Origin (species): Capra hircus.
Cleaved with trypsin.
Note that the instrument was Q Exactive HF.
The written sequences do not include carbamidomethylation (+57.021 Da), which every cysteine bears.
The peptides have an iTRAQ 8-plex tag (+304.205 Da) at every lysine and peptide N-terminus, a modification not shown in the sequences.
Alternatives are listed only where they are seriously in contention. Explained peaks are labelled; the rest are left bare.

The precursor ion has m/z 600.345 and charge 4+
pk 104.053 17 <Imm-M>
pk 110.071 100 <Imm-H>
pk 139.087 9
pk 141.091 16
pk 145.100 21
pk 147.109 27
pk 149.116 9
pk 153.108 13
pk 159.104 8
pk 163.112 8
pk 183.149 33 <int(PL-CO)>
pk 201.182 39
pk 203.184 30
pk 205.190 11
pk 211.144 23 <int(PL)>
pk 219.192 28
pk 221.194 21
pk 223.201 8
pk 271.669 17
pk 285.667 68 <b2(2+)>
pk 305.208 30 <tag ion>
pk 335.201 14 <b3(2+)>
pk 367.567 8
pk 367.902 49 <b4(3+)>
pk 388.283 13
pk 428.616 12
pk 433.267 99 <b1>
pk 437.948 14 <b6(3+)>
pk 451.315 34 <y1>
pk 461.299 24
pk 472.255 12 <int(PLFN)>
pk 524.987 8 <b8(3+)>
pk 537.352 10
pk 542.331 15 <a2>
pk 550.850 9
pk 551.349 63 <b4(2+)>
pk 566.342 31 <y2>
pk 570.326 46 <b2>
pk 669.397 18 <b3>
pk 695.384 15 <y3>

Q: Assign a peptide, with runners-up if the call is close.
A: QHVKPLFNMEDK (almost certain, 99%)